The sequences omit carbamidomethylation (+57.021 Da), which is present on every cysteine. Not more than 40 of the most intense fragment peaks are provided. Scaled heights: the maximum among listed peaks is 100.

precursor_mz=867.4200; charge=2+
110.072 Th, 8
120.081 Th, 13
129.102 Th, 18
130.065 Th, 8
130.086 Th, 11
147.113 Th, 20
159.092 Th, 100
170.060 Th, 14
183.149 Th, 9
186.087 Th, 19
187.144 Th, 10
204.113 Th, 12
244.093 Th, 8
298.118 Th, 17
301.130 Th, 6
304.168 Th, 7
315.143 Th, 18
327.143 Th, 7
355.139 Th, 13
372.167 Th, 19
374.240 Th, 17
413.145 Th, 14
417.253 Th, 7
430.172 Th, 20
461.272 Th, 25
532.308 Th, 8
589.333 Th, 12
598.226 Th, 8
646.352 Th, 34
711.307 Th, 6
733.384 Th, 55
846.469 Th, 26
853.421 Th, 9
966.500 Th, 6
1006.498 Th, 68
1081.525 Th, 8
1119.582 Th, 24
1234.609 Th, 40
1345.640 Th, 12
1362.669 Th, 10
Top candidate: ANWQDICLSGGASGGIK [high, 99%]
Molecular formula: C73H116N22O25S
Intensity explained: 80%
Backbone bonds with an ion: 13 of 16
Precursor neutral mass: 1732.825 Da
Matched peaks:
129.102  y1-18
130.086  y1-17
147.113  y1
159.092  Imm-W
186.087  b2
244.093  internal QD
301.130  internal NW
315.143  internal WQ
355.139  b3-17
372.167  b3
374.240  y4
430.172  internal WQD
461.272  y5
532.308  y6
589.333  y7
598.226  b5-17
646.352  y8
711.307  b6-17
733.384  y9
846.469  y10
1006.498  y11
1119.582  y12
1234.609  y13
1345.640  y14-17
1362.669  y14

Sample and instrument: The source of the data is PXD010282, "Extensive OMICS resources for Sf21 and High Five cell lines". Species listed for the study: Spodoptera frugiperda and Trichoplusia ni. Conditions of this sample: strain: Sf21; material: cells; extract: tryptic peptides, high pH reversed-phase prefractionated; method: MaxQuant Andromeda peak list, HCD FTMS. The proteins were cleaved with trypsin. Peaks come from MaxQuant's processed lists, in which most multiply charged fragments are given as 1+.